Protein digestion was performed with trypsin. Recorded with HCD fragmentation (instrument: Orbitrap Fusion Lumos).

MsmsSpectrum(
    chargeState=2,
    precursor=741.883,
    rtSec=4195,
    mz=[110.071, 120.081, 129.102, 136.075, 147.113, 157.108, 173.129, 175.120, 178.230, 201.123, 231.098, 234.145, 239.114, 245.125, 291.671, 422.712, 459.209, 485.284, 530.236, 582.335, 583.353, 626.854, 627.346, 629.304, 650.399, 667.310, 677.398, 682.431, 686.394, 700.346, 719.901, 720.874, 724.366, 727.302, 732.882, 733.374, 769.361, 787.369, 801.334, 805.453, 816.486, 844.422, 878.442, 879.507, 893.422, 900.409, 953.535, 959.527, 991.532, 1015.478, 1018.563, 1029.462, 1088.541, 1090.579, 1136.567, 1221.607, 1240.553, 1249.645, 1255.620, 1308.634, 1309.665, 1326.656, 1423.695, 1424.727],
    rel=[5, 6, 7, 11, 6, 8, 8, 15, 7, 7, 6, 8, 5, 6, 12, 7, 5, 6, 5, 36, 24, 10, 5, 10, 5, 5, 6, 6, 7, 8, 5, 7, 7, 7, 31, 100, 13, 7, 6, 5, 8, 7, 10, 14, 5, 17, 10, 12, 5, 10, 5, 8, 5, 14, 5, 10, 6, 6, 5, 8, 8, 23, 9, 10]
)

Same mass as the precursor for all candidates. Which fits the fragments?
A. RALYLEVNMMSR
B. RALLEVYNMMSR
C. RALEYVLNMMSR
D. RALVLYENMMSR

Chosen: B (RALLEVYNMMSR).

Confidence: confident
What each peak is: 136.075 = imm(Y); 157.108 = y1-H2O; 175.120 = y1; 245.125 = y2-NH3; 583.353 = b5; 682.431 = b6; 732.882 = precursor-H2O²⁺; 733.374 = precursor-NH3²⁺; 801.334 = y6; 900.409 = y7; 959.527 = b8; 1029.462 = y8; 1090.579 = b9; 1221.607 = b10; 1255.620 = y10; 1308.634 = b11; 1326.656 = y11